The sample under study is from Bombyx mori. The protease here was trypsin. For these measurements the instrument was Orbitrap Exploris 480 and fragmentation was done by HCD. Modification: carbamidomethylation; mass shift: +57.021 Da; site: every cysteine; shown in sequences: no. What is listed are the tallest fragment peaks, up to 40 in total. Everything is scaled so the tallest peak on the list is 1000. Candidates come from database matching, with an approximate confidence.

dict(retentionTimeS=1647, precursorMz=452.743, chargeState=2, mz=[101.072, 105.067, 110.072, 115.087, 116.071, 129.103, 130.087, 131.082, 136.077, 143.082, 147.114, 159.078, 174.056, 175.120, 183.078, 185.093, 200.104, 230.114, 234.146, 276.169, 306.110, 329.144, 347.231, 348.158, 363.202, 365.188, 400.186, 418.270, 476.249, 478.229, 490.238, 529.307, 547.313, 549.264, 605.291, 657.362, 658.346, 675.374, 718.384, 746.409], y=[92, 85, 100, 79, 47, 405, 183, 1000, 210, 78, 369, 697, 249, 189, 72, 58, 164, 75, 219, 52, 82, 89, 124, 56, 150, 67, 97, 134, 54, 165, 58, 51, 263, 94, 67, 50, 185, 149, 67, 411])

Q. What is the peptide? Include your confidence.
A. SAAQEALSK (very strong)

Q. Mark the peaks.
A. Q immonium 101.072 | internal-AA-28 115.087 | y1-18 129.103 | y1-17 130.087 | a2 131.082 | internal-AA 143.082 | y1 147.114 | b2 159.078 | internal-AQ 200.104 | b3 230.114 | y2 234.146 | y3 347.231 | internal-AAQE 400.186 | y4 418.270 | y5-18 529.307 | y5 547.313 | y6-18 657.362 | y6-17 658.346 | y6 675.374 | y7 746.409

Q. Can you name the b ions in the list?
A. b2 and b3.

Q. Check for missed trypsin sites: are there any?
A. No, none.

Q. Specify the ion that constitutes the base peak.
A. The peak at m/z 131.082 belongs to a2, i.e. the first 2 residues (SA), charge 1+, minus CO.